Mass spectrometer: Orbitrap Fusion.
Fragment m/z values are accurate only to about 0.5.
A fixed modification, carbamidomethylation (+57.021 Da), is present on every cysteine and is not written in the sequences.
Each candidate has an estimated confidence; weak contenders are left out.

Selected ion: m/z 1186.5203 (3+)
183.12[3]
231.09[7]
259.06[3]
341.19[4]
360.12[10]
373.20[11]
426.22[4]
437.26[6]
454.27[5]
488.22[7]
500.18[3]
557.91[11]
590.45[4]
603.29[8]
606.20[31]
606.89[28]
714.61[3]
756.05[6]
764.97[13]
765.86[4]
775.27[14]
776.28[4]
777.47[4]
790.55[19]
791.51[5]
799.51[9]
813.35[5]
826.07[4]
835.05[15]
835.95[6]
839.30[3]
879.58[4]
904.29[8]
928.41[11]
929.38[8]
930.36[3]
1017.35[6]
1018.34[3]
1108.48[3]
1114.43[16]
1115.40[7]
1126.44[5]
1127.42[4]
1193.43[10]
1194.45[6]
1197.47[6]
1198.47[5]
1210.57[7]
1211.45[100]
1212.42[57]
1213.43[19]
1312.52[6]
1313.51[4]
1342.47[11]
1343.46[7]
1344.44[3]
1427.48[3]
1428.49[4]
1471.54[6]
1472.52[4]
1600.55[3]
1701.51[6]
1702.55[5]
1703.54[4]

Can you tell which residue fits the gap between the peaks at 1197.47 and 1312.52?
Gap 115.05: aspartate (D), residue mass 115.03.

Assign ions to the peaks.
m/z 373.20: y3 +TSR(+10.01)
m/z 488.22: y4 +D
m/z 603.29: y5 +D
m/z 360.12: y6^2+ +D
m/z 775.27: y7 +G
m/z 904.29: y8 +E
m/z 1017.35: y9 +L
m/z 1114.43: y10 +P
m/z 557.91: y10^2+
m/z 1211.45: y11 +P
m/z 606.20: y11^2+
m/z 1342.47: y12 +M
m/z 1471.54: y13 +E
m/z 1600.55: y14 +E
m/z 341.19: b4
m/z 454.27: b5 +I
m/z 813.35: b8 +DED
m/z 928.41: b9 +D
m/z 1126.44: b11 +PT
m/z 1197.47: b12 +A
m/z 1312.52: b13 +D
m/z 1427.48: b14 +D
m/z 764.97: b15^2+ +T
m/z 879.58: b18^2+ +SAA
m/z 1193.43: y11-H2O
m/z 835.05: b17-H2O^2+
m/z 776.28: y7 13C
m/z 1018.34: y9 13C
m/z 1115.40: y10 13C
m/z 1127.42: b11 13C
m/z 1198.47: b12 13C
m/z 1212.42: y11 13C
m/z 1313.51: b13 13C
m/z 1343.46: y12 13C
m/z 1472.52: y13 13C

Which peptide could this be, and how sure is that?
LGLGIDEDDPTADDTSAAVTEEMPPLEGDDDTSR(+10.01)
Assignment confidence: very strong, 99%
Alternatives: n/a

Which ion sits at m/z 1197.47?
The signal at m/z 1197.47 is annotated b12: the first 12 residues (LGLGIDEDDPTA), charge 1+.

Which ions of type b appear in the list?
b4, b5, b8, b9, b11, b12, b13, b14, b15 and b18.